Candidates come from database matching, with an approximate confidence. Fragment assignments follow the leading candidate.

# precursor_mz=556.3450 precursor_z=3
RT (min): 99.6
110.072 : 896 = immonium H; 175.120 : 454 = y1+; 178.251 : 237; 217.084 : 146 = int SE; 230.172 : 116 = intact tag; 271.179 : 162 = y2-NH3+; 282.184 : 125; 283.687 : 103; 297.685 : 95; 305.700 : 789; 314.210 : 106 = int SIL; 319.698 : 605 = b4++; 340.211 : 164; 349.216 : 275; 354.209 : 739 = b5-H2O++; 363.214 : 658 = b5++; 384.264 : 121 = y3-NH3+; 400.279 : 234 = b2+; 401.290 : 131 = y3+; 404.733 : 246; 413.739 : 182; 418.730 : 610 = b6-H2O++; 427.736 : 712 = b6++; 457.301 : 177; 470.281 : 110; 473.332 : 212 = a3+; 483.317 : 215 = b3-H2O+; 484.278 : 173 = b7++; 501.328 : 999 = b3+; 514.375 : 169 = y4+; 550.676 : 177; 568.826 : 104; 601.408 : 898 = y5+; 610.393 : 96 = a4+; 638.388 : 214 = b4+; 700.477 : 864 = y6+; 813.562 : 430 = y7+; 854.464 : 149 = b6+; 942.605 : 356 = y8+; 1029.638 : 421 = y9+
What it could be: {"(+229.16)-IGTHSEIVSILLR": "secure, 99%"}
Molecular formula: C72[13C]4H132N19[15N]O21
Calculated monoisotopic mass: 1665.9980 Da
Bond coverage: 10 of 12
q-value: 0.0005

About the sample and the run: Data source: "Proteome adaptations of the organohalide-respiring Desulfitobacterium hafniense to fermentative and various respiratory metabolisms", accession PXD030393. Sample from Desulfitobacterium hafniense DCB-2. Conditions of this sample: strain: DCB-2; material: cells; extract: OFF-Gel peptide fraction; fraction: 09. Protease for the digest: trypsin. The fragmentation method was HCD, and the measurements were made on Orbitrap Fusion Lumos.